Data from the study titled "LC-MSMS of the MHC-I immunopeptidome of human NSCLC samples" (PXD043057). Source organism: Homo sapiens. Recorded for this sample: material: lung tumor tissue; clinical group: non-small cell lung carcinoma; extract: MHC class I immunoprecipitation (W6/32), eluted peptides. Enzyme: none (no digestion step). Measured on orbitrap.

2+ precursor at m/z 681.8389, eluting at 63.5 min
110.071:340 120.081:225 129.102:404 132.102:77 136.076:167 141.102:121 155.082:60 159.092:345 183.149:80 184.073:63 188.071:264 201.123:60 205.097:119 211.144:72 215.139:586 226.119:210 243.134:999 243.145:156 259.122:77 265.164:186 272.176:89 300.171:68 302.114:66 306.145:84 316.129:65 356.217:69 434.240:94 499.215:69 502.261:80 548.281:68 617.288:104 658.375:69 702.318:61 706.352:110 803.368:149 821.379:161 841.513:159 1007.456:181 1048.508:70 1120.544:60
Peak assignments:
mz,ion
159.092,imm(W)
205.097,y1
215.139,a2
243.134,b2
243.145,int NK
272.176,int IW-28
300.171,int IW
302.114,int WD
306.145,y2
356.217,b3
434.240,y3
548.281,y4
706.352,y6
803.368,y7-18
821.379,y7
1007.456,y8
1120.544,y9
Rank 1: IEIWDSANKTW, 99%
Mods: none
Formula: C63H91N15O19
Precursor error: +1.2 ppm
Bonds covered: 8 of 10
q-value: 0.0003
Taxon: Homo sapiens
Residues the ladder does not order: I1-E2, S6-A7